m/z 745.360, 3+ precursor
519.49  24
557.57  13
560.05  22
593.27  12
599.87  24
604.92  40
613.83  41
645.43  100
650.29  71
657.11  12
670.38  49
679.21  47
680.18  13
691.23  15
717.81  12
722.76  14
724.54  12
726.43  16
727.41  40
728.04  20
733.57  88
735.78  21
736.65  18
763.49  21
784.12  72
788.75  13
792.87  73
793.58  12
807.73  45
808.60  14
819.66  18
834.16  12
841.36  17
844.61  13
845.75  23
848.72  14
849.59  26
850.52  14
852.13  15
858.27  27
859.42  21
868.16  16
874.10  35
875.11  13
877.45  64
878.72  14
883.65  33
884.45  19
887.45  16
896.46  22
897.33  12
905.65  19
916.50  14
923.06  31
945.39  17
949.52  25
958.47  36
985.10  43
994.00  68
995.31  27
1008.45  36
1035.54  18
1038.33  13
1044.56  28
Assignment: AGSPSHPSTFSGLMNLMEAATK
Certainty: confident
Formula: C95H152N26O32S2 | Calculated mass: 2233.0507 Da | Explained intensity: 31% | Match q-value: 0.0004 | Precursor neutral mass: 2233.058 Da | Order not shown by the fragments: A1-G12, M17-E18, T21-K22
Matched peaks: 650.29 = y6, 763.49 = y7, 877.45 = y8, 1008.45 = y9, 557.57 = b12^2, 613.83 = b13^2, 679.21 = b14^2, 792.87 = b16^2, 923.06 = b18^2, 958.47 = b19^2, 994.00 = b20^2, 849.59 = y16^2 or b17-H2O^2, 1044.56 = b21^2 or y20-H2O^2

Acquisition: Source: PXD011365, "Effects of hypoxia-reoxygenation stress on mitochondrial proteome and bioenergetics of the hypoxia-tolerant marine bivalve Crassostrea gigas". In terms of species, the sample is from Magallana gigas. For digestion, trypsin was used. Fragmentation type: CID. The fragment scans are low resolution (about ±0.5 m/z).